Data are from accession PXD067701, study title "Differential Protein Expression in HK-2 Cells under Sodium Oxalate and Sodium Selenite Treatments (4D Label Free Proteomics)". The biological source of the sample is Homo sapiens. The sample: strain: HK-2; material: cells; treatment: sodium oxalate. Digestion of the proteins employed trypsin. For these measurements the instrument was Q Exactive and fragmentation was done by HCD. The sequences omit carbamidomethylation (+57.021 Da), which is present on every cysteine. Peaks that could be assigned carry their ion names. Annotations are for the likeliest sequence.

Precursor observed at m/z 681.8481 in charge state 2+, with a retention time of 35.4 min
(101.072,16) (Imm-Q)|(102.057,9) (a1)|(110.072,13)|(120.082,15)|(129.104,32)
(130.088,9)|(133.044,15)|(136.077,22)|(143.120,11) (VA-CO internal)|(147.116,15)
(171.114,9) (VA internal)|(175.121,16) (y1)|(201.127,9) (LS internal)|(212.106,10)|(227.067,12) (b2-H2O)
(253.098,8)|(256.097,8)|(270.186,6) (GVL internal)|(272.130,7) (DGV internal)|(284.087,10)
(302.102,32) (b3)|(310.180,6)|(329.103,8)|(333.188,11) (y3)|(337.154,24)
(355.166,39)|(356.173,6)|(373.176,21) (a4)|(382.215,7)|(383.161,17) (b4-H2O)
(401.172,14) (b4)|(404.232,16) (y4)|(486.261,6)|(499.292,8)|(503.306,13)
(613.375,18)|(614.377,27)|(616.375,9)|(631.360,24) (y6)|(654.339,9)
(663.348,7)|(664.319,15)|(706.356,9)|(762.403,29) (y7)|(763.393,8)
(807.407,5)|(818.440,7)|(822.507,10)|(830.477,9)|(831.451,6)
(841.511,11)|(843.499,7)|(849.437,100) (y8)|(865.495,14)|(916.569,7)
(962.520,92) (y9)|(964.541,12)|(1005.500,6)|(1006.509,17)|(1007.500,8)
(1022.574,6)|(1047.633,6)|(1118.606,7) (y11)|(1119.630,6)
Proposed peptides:
  EDGVLSMQVASAR (confidence 99%)
Calculated mass: 1361.6609 Da | Share of listed intensity explained: 47% | Bonds covered: 9 of 12 | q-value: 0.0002 | From protein: Cytoskeleton-associated protein 4 (CKAP4, Q07065) | Protein positions: 417-429 | Measured neutral mass: 1361.682 Da | Termini: one end was not made by the enzyme